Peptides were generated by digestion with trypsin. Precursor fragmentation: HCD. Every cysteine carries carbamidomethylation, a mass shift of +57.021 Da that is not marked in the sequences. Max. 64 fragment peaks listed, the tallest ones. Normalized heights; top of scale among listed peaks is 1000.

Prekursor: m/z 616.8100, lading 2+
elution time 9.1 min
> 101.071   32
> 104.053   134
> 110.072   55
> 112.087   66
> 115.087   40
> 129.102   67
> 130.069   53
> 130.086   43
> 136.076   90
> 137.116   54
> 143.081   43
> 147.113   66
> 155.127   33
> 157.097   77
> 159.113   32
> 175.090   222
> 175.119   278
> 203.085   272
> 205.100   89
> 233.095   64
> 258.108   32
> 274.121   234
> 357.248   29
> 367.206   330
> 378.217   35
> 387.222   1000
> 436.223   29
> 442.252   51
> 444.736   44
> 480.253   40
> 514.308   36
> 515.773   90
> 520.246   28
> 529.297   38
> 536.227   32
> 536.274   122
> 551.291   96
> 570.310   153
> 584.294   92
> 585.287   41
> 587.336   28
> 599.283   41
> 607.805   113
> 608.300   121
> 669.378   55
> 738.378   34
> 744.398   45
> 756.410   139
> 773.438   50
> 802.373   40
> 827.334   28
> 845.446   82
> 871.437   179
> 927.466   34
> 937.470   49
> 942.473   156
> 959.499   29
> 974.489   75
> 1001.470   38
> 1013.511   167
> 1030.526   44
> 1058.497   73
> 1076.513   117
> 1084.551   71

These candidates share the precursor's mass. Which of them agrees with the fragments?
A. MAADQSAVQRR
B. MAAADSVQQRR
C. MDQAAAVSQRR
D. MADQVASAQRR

Option: B; peptide: MAAADSVQQRR. Compare the matched b and y ions: 9 for A, 12 for B, 3 for C and 6 for D.

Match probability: 0.99
Peak identities: imm. Q = 101.071; imm. M = 104.053; imm. R-NH3 = 112.087; int(AA-CO) = 115.087; int(AA) = 143.081; a2 = 175.090; y1 = 175.119; b2 = 203.085; int(AAD) = 258.108; b3 = 274.121; y6-H2O²⁺ = 378.217; y6²⁺ = 387.222; y7-NH3²⁺ = 436.223; y3-NH3 = 442.252; y7²⁺ = 444.736; y8²⁺ = 480.253; y9²⁺ = 515.773; y10²⁺ = 551.291; y4-NH3 = 570.310; y4 = 587.336; p-H2O²⁺ = 607.805; p-NH3²⁺ = 608.300; y5-NH3 = 669.378; y6-NH3 = 756.410; y6 = 773.438; y7-NH3 = 871.437; y8-NH3 = 942.473; y8 = 959.499; y9-NH3 = 1013.511; b10 = 1058.497; y10-NH3 = 1084.551
Likely also present: YPETTEGGRPK, charge 2, m/z 617.81; its peaks: y1 = 147.113; y5 = 514.308; y7 = 744.398; y8 = 845.446; y9 = 974.489